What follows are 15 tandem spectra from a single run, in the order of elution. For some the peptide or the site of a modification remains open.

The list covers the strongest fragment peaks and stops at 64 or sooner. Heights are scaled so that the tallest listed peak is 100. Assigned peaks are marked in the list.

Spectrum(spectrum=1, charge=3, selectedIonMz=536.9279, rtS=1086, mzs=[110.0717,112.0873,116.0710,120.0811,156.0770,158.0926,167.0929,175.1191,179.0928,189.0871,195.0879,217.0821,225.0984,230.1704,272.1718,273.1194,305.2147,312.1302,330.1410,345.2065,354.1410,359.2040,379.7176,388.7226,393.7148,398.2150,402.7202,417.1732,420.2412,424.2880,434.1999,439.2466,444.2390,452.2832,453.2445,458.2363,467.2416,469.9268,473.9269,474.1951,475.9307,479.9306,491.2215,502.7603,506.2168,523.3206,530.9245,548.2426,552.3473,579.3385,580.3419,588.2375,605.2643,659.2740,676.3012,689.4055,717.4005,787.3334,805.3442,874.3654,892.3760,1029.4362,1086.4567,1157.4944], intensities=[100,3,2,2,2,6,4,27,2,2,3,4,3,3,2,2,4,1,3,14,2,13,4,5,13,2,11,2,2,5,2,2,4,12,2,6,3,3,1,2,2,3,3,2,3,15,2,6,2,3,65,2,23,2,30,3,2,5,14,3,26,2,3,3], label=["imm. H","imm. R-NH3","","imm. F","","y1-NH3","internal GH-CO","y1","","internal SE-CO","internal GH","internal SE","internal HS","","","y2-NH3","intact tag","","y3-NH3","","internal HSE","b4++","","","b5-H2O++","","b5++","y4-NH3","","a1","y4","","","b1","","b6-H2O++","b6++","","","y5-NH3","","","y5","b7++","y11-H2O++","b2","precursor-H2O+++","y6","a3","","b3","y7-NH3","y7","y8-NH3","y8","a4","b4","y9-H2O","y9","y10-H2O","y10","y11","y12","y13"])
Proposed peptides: {"[TMTpro]-FAGHSEAGGGSGDR": 0.99}
Modified residues: a TMTpro tag on the N-terminus
Mass error: +0.4 ppm
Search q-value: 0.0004
Protein: Serine/threonine-protein kinase PAK 4 (PAK4, O96013)
Species: Homo sapiens

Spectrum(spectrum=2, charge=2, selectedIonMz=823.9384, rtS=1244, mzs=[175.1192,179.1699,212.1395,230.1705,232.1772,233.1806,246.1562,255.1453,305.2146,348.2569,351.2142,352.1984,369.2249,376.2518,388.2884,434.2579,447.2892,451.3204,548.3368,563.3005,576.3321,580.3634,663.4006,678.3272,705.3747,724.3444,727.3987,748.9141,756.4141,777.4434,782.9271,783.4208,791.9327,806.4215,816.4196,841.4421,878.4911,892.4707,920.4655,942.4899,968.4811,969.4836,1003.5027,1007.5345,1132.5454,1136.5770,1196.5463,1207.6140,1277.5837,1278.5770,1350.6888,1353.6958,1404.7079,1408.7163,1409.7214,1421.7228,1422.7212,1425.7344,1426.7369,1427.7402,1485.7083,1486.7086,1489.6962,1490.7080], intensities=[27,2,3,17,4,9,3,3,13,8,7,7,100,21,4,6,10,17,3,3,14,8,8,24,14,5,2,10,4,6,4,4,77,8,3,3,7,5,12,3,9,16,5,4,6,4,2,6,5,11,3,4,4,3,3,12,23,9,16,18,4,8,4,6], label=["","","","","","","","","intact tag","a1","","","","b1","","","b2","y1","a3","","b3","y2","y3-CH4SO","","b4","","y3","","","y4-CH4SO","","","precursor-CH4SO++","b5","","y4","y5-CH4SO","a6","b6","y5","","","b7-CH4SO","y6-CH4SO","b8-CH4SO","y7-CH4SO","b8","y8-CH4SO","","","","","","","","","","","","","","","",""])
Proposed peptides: {"[TMTpro]-AAEETNM[Oxidation]EK[TMTpro]": 0.90}
Modified residues: a TMTpro tag on the N-terminus, oxidation on M7 and a TMTpro tag on K9
Mass error: +8.7 ppm
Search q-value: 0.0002
Protein: LIM domain and actin-binding protein 1 (LIMA1, Q9UHB6)
Species: Homo sapiens
Probable co-eluting peptide: [TMTpro]-EEDPATGTGDPPR/2 at m/z 823.40, with y1 175.12, y3 369.22, b2 563.30, b3 678.33, y10 968.48, b10 1277.58

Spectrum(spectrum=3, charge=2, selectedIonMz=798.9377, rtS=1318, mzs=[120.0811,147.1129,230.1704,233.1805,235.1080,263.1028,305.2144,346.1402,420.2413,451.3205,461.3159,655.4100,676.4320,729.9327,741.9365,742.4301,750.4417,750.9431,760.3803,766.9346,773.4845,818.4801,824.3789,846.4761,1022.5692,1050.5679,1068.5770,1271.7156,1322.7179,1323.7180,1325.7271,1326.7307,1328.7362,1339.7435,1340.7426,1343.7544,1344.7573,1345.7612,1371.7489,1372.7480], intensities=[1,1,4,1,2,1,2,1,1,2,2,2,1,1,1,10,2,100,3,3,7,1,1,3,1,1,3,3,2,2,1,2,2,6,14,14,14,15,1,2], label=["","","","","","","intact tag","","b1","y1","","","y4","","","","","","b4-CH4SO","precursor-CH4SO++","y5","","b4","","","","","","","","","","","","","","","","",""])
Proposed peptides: {"[TMTpro]-DM[Oxidation]QEPPAGK[TMTpro]": 0.90}
Modified residues: a TMTpro tag on the N-terminus, oxidation on M2 and a TMTpro tag on K9
Mass error: +8.4 ppm
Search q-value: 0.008
Protein: Very long chain fatty acid elongase 2 (ELOVL2, Q9NXB9)
Species: Homo sapiens

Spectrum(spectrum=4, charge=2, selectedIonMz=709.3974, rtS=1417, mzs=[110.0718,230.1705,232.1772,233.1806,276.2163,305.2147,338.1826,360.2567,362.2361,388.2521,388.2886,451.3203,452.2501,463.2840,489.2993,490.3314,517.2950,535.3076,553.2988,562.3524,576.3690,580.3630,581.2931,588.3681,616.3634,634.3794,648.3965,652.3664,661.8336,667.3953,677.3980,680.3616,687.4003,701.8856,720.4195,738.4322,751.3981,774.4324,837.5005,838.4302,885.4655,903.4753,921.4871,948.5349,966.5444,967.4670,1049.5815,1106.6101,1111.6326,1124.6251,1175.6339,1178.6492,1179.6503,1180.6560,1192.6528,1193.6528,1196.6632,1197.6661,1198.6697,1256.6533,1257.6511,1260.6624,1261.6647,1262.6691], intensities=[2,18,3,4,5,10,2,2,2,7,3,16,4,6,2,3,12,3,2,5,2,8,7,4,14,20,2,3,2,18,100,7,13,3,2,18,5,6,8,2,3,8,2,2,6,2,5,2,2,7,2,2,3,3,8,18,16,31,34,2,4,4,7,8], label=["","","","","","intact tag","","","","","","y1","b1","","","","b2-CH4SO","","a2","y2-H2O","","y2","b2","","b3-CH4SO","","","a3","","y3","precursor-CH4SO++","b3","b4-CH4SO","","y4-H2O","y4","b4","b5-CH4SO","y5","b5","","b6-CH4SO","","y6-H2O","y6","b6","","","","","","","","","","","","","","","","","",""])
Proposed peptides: {"[TMTpro]-M[Oxidation]EVASEK[TMTpro]": 0.99}
Modified residues: a TMTpro tag on the N-terminus, oxidation on M1 and a TMTpro tag on K7
Mass error: +1.6 ppm
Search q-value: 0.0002
Protein: Nuclear pore complex protein Nup50 (NUP50, Q9UKX7)
Species: Homo sapiens

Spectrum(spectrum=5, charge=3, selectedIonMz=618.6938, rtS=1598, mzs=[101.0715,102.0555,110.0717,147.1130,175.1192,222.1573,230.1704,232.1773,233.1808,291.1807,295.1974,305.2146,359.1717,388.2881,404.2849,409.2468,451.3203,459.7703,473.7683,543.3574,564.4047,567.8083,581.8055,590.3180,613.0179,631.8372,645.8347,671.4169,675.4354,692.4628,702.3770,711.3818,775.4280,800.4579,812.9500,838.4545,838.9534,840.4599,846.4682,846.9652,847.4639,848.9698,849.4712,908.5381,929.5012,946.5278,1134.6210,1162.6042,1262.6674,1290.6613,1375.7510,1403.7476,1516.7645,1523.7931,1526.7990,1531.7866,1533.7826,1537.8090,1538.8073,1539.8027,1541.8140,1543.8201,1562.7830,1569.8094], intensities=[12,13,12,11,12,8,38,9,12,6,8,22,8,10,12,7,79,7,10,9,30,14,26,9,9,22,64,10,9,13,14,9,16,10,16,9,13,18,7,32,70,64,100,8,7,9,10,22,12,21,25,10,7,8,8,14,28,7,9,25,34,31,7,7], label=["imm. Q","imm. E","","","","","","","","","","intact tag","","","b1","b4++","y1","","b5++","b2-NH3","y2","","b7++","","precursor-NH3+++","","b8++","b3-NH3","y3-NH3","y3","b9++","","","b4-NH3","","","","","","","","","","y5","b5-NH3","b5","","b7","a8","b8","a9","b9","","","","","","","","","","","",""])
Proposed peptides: {"[TMTpro]-VRQEESEQIK[TMTpro]": 0.99}
Modified residues: a TMTpro tag on the N-terminus and a TMTpro tag on K10
Mass error: +5.0 ppm
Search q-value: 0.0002
Protein: Keratin, type II cytoskeletal 7 (KRT7, P08729)
Species: Homo sapiens

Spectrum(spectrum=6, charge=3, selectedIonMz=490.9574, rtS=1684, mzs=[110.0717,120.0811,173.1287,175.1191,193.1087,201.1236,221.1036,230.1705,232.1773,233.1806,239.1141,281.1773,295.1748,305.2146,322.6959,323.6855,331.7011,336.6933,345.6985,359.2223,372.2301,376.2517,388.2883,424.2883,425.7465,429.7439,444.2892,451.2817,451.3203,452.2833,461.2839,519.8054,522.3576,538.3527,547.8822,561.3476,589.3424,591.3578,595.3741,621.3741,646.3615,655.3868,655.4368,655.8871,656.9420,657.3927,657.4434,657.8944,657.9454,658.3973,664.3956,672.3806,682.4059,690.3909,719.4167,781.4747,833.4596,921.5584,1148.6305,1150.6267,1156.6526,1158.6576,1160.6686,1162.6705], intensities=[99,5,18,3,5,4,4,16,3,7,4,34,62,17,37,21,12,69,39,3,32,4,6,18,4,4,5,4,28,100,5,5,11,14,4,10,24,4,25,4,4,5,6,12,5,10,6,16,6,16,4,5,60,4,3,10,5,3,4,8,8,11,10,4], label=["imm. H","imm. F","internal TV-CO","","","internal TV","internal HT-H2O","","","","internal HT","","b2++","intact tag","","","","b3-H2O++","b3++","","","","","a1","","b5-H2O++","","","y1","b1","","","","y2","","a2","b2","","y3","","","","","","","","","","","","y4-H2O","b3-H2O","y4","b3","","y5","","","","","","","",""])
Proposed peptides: {"[TMTpro]-FHTVSGSK[TMTpro]": 0.99}
Modified residues: a TMTpro tag on the N-terminus and a TMTpro tag on K8
Mass error: +1.1 ppm
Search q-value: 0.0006
Protein: Heterogeneous nuclear ribonucleoprotein A/B (HNRNPAB, Q99729)
Species: Homo sapiens

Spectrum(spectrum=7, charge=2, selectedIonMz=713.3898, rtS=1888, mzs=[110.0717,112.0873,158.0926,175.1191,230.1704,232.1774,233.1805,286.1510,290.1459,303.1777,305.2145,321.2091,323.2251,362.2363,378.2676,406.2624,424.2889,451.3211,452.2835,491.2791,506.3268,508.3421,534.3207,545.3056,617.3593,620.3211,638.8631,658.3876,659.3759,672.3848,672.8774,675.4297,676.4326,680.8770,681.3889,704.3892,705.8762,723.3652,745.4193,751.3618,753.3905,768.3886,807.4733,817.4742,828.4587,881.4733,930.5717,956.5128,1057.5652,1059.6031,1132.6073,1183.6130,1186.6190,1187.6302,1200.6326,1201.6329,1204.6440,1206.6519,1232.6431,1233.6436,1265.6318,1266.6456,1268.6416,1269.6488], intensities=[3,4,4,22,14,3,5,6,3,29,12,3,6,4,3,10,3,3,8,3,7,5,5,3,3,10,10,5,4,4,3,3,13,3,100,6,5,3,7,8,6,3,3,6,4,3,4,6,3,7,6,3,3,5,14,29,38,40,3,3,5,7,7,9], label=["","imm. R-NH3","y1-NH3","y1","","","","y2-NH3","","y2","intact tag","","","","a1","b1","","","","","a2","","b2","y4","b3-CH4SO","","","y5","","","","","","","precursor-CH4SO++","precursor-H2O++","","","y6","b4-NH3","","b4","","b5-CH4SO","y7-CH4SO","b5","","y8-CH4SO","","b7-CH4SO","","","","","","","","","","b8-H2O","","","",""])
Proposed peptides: {"[TMTpro]-TQM[Oxidation]SILEQR": 0.99}
Modified residues: a TMTpro tag on the N-terminus and oxidation on M3
Mass error: +2.3 ppm
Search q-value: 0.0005
Protein: ATP-dependent RNA helicase DHX8 (DHX8, Q14562)
Species: Homo sapiens

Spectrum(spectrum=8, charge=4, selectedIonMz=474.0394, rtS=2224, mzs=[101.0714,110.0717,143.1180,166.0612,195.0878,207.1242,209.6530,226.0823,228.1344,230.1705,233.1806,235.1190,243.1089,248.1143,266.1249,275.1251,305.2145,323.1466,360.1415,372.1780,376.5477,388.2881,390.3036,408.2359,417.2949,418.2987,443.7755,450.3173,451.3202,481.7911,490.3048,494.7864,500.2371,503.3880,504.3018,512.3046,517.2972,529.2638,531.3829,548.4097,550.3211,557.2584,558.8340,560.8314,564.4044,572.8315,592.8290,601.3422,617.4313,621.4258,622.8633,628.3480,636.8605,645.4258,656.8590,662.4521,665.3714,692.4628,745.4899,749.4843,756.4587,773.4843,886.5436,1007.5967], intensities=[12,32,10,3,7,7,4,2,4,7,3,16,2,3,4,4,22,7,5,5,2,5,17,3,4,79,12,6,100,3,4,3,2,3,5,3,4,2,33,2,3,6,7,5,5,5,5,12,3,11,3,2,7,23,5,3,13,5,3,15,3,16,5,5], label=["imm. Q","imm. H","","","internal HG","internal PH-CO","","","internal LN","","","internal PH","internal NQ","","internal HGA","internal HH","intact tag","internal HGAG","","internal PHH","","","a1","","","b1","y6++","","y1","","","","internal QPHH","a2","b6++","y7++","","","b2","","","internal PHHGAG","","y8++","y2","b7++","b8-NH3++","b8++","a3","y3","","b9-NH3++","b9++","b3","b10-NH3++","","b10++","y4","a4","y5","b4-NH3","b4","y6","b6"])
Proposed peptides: {"[TMTpro]-LLNQPHHGAGIK[TMTpro]": 0.99}
Modified residues: a TMTpro tag on the N-terminus and a TMTpro tag on K12
Mass error: +2.3 ppm
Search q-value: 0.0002
Protein: Conserved oligomeric Golgi complex subunit 1 (COG1, Q8WTW3)
Species: Homo sapiens

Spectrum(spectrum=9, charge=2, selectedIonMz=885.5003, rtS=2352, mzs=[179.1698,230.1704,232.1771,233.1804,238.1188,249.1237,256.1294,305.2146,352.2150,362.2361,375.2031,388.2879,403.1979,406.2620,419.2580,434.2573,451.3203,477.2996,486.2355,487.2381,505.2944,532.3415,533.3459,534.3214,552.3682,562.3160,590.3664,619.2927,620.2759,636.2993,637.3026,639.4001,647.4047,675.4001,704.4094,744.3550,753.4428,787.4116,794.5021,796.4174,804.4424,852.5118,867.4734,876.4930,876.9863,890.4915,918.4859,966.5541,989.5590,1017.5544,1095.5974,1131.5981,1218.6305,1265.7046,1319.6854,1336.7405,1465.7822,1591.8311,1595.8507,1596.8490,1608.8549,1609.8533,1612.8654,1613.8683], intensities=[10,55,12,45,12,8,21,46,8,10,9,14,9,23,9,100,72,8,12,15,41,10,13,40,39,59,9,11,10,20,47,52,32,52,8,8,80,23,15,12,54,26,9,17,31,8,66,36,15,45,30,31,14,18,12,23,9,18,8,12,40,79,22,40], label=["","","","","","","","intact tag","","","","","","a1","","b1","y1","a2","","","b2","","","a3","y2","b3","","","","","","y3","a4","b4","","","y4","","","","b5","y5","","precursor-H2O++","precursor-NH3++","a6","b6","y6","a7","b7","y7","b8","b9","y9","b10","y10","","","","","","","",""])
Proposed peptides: {"[TMTpro]-EAGIENVNSTK[TMTpro]": 0.99}
Modified residues: a TMTpro tag on the N-terminus and a TMTpro tag on K11
Mass error: +2.5 ppm
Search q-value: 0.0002
Protein: ATP-binding cassette sub-family C member 2 (ABCC2, Q92887)
Species: Homo sapiens

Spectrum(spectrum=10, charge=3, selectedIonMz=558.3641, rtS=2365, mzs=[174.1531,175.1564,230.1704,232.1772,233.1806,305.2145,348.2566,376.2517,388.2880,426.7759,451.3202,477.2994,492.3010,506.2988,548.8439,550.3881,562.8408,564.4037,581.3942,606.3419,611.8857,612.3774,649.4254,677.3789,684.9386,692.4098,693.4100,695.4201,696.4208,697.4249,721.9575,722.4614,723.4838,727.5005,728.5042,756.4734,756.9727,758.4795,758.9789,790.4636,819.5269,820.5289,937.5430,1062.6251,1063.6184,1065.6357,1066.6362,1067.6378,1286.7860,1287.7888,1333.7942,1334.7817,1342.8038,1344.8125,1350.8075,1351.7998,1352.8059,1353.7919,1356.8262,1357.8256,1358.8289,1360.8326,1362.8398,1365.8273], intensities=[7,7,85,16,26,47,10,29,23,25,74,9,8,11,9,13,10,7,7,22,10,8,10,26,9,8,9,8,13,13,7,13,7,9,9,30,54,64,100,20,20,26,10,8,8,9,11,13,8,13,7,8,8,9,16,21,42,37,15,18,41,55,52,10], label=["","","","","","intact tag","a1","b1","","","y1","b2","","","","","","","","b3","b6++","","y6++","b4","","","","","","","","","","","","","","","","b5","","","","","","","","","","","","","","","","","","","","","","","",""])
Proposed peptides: {"[TMTpro]-ATEALK[TMTpro]K[TMTpro]": 0.95}
Modified residues: a TMTpro tag on the N-terminus, a TMTpro tag on K6 and a TMTpro tag on K7
Mass error: -0.0 ppm
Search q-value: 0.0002
Protein: Glycerophosphodiester phosphodiesterase 1 (GDE1, Q9NZC3)
Species: Homo sapiens

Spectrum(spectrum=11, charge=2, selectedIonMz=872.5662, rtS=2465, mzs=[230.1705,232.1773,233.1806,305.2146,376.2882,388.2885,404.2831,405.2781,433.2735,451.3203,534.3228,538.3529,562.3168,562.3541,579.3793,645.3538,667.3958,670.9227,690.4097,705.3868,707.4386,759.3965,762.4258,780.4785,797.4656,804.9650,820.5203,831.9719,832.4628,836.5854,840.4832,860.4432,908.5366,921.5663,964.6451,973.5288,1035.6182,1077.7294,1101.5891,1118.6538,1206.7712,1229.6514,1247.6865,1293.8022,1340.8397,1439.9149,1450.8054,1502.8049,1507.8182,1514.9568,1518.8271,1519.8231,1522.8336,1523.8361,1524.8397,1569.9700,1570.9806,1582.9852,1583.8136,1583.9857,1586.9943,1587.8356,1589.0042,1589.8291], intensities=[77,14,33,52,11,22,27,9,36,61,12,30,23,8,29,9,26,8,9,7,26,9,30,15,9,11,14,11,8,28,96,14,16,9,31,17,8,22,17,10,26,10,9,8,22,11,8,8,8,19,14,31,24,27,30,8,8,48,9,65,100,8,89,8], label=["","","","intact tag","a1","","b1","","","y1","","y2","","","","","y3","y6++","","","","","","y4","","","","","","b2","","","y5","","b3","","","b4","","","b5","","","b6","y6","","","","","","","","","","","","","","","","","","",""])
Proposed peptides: {"[TMTpro]-VK[TMTpro]QIESK[TMTpro]": 0.99}
Modified residues: a TMTpro tag on the N-terminus, a TMTpro tag on K2 and a TMTpro tag on K7
Mass error: +5.9 ppm
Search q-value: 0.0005
Protein: Thioredoxin (TXN, P10599)
Species: Homo sapiens

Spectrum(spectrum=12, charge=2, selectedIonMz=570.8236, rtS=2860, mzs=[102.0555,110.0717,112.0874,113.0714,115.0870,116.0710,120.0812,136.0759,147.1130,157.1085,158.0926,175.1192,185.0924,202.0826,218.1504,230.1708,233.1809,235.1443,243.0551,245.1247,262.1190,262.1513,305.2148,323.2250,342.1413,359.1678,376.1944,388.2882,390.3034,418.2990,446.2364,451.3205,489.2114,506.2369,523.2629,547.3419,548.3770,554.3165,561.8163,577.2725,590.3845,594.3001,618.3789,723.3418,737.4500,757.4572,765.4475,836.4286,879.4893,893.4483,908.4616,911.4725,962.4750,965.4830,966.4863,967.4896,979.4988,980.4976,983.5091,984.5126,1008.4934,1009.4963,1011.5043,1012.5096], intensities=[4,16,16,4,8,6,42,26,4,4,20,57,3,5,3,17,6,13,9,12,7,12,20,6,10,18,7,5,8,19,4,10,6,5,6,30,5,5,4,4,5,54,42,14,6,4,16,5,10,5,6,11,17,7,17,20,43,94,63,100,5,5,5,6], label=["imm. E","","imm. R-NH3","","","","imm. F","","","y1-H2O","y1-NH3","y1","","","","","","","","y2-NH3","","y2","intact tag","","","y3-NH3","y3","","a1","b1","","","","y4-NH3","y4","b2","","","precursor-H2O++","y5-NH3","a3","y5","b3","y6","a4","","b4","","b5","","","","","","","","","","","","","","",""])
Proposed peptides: {"[TMTpro]-LEAFNSR": 0.80, "[TMTpro]-IEAFNSR": 0.20}
The I/L forms fit the peaks equally well.

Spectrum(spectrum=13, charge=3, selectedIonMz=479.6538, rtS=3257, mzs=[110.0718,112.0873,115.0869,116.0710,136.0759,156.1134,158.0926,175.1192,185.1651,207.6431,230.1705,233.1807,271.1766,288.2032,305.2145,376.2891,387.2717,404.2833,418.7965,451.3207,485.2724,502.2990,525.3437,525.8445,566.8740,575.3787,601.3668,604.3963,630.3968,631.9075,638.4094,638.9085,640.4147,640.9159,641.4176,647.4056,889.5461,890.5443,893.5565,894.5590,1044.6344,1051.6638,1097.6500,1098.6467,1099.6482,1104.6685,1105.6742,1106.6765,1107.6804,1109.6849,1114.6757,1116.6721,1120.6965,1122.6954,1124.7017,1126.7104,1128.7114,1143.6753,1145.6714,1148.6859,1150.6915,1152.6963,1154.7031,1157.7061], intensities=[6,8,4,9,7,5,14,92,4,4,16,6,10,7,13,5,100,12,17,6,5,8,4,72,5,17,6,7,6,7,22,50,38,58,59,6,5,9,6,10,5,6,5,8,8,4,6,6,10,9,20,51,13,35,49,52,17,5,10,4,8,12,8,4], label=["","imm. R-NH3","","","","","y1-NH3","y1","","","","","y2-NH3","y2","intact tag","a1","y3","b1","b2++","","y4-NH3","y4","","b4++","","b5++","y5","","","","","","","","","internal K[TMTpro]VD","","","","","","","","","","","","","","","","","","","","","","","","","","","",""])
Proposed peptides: {"[TMTpro]-VK[TMTpro]VDVLR": 0.99}
Modified residues: a TMTpro tag on the N-terminus and a TMTpro tag on K2
Mass error: +1.7 ppm
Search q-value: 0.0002
Protein: A-kinase anchor protein 1, mitochondrial (AKAP1, Q92667)
Species: Homo sapiens

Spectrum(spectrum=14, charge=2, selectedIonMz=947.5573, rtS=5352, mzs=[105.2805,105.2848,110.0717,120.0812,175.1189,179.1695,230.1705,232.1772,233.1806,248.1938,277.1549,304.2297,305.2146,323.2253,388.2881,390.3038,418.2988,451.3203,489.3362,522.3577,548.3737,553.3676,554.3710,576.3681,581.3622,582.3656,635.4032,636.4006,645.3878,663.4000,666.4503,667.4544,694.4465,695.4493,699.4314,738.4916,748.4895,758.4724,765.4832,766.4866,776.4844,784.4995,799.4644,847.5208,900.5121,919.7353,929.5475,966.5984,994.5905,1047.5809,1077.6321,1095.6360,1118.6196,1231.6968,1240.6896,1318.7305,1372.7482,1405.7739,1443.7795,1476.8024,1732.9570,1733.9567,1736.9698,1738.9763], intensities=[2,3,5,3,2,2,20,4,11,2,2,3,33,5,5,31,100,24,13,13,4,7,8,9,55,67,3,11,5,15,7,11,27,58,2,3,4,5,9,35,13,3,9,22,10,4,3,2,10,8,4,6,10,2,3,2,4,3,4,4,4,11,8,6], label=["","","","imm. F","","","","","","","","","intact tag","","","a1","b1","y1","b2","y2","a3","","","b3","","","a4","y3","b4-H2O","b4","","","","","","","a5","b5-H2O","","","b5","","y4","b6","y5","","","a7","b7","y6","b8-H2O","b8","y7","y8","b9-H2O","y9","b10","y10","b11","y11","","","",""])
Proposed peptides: {"[TMTpro]-LASSIAFTYNAK[TMTpro]": 0.90}
Modified residues: a TMTpro tag on the N-terminus and a TMTpro tag on K12
Mass error: +7.6 ppm
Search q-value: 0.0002
Protein: Neurobeachin (NBEA, Q8NFP9)
Species: Homo sapiens

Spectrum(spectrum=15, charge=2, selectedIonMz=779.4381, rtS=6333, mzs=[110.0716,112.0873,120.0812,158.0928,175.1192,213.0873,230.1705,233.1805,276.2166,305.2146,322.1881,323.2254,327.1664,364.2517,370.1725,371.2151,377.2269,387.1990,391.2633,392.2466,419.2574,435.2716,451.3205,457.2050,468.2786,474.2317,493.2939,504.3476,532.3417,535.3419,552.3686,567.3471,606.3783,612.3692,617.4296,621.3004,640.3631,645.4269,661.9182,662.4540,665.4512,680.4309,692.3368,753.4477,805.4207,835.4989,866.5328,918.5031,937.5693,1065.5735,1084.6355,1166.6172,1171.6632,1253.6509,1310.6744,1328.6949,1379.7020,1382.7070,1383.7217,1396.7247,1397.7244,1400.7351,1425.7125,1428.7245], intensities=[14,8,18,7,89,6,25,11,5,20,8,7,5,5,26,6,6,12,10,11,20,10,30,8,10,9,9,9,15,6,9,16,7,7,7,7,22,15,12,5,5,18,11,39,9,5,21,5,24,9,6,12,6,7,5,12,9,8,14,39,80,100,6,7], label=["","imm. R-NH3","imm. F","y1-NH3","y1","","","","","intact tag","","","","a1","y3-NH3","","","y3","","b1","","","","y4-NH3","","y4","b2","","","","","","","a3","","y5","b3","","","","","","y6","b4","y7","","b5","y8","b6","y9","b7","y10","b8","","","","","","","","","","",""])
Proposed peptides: {"[TMTpro]-STFLLAFSPDR": 0.99}
Modified residues: a TMTpro tag on the N-terminus
Mass error: +6.0 ppm
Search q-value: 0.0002
Protein: Activating molecule in BECN1-regulated autophagy protein 1 (AMBRA1, Q9C0C7)
Species: Homo sapiens

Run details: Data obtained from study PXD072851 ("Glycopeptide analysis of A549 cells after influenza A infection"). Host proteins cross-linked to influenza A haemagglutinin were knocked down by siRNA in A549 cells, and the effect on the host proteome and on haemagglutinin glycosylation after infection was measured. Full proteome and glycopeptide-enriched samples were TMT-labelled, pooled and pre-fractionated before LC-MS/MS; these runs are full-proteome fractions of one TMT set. Recorded for this sample: organism: Homo sapiens; influenza A virus; strain: A549; material: cells; fraction: F13. Proteins were subjected to digestion with trypsin. The experiment used HCD for fragmentation.